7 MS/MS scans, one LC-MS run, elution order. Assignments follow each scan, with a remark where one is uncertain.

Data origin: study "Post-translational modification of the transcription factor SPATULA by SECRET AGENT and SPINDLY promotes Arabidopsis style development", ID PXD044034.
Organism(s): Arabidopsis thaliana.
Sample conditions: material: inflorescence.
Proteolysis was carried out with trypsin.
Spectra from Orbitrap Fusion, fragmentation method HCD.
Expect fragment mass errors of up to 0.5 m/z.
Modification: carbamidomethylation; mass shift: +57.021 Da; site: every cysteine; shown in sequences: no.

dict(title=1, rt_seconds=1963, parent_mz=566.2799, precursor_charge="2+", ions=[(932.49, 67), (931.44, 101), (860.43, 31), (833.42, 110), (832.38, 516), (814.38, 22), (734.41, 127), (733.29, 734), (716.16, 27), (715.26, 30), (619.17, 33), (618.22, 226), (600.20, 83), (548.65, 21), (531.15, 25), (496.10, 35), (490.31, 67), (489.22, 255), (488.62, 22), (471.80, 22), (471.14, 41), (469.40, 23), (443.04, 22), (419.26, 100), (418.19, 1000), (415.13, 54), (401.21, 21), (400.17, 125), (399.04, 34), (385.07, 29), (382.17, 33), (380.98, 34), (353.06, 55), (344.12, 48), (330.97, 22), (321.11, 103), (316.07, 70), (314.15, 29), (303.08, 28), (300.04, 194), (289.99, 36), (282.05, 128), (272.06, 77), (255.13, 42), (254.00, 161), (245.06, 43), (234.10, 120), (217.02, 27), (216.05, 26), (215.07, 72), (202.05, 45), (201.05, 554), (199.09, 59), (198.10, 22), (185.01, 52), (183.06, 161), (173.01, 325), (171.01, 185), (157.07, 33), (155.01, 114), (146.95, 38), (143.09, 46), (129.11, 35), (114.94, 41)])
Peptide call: EAVVDEAPSSK
Posterior probability: 99%
Share of listed intensity explained: 78%
Bonds covered: 9 of 10
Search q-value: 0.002
Matched peaks:
y(1)	146.95
y(2)	234.10
y(3)	321.11
y(4)	418.19
y(5)	489.22
y(5)++	245.06
y(6)	618.22
y(7)	733.29
y(8)	832.38
y(9)	931.44
b(2)	201.05
b(3)	300.04
y(1)-H2O	129.11
y(2)-NH3	217.02
y(3)-H2O	303.08
y(4)-H2O	400.17
y(5)-H2O	471.14
y(6)-H2O	600.20
y(7)-H2O	715.26
y(8)-H2O	814.38
b(2)-H2O	183.06
b(3)-H2O	282.05
b(5)-H2O	496.10
a(2)	173.01
a(3)	272.06
y(4) isotope	419.26
y(5) isotope	490.31
y(6) isotope	619.17
y(7) isotope	734.41
y(8) isotope	833.42
y(9) isotope	932.49

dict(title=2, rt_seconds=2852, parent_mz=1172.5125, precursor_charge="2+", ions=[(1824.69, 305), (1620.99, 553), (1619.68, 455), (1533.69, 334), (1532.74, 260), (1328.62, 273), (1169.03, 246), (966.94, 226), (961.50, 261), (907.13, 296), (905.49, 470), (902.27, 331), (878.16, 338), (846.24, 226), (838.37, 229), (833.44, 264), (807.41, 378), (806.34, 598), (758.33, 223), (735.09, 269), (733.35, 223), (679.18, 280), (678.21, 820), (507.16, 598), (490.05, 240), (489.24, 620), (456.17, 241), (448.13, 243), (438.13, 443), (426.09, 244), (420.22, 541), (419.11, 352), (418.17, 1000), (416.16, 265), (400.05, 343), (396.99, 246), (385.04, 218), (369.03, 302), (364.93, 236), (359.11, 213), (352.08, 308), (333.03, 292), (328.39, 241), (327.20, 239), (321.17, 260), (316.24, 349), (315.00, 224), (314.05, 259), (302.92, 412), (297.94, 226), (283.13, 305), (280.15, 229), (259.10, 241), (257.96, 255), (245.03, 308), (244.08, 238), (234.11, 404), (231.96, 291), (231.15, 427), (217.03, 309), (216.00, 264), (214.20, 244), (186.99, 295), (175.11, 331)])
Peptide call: AAACFGFSGGGNNNNVQGNSSGTR
Posterior probability: 90%
Share of listed intensity explained: 29%
Bonds covered: 10 of 23
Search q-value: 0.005
Matched peaks:
y(1)	175.11
y(3)	333.03
y(4)	420.22
y(5)	507.16
y(7)	678.21
y(8)	806.34
y(9)	905.49
y(16)	1532.74
y(17)	1619.68
b(3)	214.20
y(5)-H2O	489.24
y(5)-H2O isotope	490.05
y(7) isotope	679.18
y(8) isotope	807.41

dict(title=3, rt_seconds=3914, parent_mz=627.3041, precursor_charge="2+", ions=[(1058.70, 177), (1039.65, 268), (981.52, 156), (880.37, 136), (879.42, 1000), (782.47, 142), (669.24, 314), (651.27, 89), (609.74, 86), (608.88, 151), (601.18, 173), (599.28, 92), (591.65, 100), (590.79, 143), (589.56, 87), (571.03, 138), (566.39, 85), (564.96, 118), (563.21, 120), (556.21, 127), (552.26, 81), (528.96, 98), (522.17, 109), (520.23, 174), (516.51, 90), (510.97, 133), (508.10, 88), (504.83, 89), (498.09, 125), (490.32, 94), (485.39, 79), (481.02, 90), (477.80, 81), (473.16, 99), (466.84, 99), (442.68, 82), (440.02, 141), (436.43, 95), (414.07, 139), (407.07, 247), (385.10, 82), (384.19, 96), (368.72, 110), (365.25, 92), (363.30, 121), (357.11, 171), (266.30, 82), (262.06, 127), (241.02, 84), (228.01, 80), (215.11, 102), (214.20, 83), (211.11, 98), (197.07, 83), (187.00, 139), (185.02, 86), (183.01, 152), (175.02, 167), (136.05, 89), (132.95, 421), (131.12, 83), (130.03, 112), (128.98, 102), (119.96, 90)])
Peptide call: LTCPLFDTMR
Posterior probability: 99%
Share of listed intensity explained: 34%
Bonds covered: 7 of 9
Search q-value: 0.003
Matched peaks:
y(1)	175.02
y(3)	407.07
y(4)	522.17
y(5)	669.24
y(6)	782.47
y(7)	879.42
y(8)++	520.23
b(2)	215.11
y(5)-H2O	651.27
b(2)-H2O	197.07
b(3)-H2O	357.11
a(2)	187.00
immonium F	119.96
y(7) isotope	880.37

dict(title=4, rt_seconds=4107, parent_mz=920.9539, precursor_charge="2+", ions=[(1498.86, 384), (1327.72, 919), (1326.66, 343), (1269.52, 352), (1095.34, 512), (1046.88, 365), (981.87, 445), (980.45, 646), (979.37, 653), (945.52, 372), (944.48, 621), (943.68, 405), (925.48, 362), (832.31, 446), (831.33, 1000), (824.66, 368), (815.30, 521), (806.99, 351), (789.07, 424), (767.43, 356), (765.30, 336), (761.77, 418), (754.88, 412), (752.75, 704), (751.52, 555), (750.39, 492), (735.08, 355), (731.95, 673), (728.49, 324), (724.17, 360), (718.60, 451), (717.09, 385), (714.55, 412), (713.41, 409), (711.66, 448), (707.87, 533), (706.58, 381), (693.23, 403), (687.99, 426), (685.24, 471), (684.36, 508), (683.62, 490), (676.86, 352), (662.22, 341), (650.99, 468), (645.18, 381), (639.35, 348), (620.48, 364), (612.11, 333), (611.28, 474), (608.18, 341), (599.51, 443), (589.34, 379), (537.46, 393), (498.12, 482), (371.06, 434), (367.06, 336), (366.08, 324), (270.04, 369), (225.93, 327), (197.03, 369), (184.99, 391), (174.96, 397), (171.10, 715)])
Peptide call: VAATGDGPDIIFWAHDR
Posterior probability: 99%
Share of listed intensity explained: 18%
Bonds covered: 8 of 16
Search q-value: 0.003
Source protein: Maltose/maltodextrin-binding periplasmic protein (malE, P0AEX9)
Matched peaks:
y(4)	498.12
y(5)	684.36
y(6)	831.33
y(7)	944.48
y(10)	1269.52
y(11)	1326.66
y(13)	1498.86
b(2)	171.10
y(6) isotope	832.31
y(7) isotope	945.52

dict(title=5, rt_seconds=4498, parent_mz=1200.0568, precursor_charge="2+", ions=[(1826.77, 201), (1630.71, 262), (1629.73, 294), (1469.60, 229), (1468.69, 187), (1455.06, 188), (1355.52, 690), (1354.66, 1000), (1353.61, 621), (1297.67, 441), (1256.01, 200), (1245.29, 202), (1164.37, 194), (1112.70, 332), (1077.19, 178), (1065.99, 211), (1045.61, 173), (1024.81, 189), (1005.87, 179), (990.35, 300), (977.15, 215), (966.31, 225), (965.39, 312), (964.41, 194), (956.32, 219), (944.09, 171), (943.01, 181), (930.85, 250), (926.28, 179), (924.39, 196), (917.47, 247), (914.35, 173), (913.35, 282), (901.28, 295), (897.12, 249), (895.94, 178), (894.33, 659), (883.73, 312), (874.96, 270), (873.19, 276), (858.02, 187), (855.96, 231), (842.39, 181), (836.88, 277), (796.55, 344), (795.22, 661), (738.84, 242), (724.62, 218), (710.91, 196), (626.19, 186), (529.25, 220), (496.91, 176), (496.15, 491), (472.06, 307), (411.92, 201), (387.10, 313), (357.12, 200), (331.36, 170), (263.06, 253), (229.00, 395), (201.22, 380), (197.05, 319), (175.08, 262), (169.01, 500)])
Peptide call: DLMAGSPVCN[+0.9840]GPSFAVGLESAYR
Posterior probability: 40%
Matched peaks:
y(1)	175.08
y(4)	496.15
y(7)	795.22
y(8)	894.33
y(9)	965.39
y(13)	1353.61
y(14)	1468.69
y(18)++	956.32
b(2)	229.00
a(2)	201.22
b(9)-H2O or y(17)++	913.35
y(9) isotope	966.31

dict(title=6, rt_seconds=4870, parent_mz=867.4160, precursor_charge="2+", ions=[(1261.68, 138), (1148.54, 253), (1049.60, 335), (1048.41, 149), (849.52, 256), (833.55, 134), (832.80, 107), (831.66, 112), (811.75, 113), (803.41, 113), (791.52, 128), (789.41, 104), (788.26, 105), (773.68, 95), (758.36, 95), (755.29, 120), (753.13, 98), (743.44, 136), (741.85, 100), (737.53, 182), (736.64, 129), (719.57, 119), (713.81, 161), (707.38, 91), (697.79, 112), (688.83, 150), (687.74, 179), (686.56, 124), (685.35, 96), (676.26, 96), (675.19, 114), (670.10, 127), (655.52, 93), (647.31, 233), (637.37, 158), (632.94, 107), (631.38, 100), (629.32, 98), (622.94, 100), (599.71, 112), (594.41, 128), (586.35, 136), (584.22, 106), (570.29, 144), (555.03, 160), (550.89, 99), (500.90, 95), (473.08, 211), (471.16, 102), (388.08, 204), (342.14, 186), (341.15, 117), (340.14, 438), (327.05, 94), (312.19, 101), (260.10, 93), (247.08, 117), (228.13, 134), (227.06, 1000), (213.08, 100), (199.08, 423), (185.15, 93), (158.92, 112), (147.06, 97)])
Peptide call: MDPEIVN[+0.9840]TWCNILK
Posterior probability: 95%
Share of listed intensity explained: 22%
Bonds covered: 8 of 13
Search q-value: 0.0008
Matched peaks:
y(1)	147.06
y(2)	260.10
y(5)	647.31
y(6)	833.55
y(8)	1049.60
y(9)	1148.54
y(10)	1261.68
y(10)++	631.38
b(2)	247.08
b(4)	473.08
b(5)	586.35
b(6)	685.35
y(5)-H2O	629.32
immonium W	158.92

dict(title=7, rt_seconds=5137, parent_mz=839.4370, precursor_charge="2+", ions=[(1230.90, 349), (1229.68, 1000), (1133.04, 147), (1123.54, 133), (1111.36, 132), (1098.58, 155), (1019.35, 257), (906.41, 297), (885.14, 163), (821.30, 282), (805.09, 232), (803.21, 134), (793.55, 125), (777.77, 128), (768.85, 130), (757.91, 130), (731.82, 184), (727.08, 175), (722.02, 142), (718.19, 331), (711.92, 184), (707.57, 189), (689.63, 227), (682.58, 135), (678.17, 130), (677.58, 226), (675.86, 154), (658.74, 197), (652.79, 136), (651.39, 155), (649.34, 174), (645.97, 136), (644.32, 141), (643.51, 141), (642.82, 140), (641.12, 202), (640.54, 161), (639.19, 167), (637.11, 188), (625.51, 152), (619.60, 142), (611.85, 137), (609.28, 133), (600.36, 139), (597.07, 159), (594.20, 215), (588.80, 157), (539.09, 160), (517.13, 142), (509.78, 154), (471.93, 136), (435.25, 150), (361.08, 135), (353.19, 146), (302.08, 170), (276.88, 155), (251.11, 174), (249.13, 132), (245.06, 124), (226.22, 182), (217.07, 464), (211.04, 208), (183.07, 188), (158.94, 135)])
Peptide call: FGPFPLLTSPVEMSR
Posterior probability: 99%
Share of listed intensity explained: 22%
Bonds covered: 6 of 14
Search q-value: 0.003
Matched peaks:
y(6)	718.19
y(7)	805.09
y(8)	906.41
y(9)	1019.35
y(11)	1229.68
b(3)	302.08
y(2)-NH3	245.06
b(6)-H2O	641.12